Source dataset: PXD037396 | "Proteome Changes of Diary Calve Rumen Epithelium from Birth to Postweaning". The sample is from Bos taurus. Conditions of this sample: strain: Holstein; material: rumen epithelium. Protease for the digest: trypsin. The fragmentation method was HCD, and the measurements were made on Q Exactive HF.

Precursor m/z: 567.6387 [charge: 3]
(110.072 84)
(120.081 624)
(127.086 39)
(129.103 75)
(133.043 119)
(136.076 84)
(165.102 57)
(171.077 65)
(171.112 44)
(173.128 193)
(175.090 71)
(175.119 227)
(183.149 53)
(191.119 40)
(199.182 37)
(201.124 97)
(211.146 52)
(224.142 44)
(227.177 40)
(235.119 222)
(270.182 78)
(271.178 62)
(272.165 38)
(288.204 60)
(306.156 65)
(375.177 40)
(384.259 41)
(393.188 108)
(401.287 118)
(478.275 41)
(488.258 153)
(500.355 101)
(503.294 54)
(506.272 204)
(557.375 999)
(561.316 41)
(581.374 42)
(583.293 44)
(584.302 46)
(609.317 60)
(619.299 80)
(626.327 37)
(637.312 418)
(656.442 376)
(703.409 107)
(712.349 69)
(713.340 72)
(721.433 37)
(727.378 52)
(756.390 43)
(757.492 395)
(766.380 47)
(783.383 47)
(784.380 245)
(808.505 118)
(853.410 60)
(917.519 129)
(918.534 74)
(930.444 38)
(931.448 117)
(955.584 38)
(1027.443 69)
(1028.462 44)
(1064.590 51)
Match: PHASIMFC[Carbamidomethyl]TVGVLLR
Match confidence: 99%
Mass error: +2.4 ppm
Explained intensity: 75%
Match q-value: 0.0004
Protein's organism: Bos taurus
Order not shown by the fragments: P1-H2
Peak identities: 110.072 [imm H], 120.081 [imm F], 133.043 [imm C(cam)], 173.128 [int(SI-CO)], 175.119 [y1+], 199.182 [int(LL-CO)], 201.124 [int(SI)], 227.177 [int(LL)], 235.119 [b2+], 270.182 [int(GVL)], 271.178 [y2-NH3+], 288.204 [y2+], 306.156 [b3+], 375.177 [b4-H2O+], 384.259 [y3-NH3+], 393.188 [b4+], 401.287 [y3+], 478.275 [a5+], 488.258 [b5-H2O+], 500.355 [y4+], 506.272 [b5+], 557.375 [y5+], 609.317 [a6+], 619.299 [b6-H2O+], 637.312 [b6+], 656.442 [y6+], 756.390 [a7+], 757.492 [y7+], 784.380 [b7+], 917.519 [y8+], 1027.443 [b9-H2O+], 1064.590 [y9+]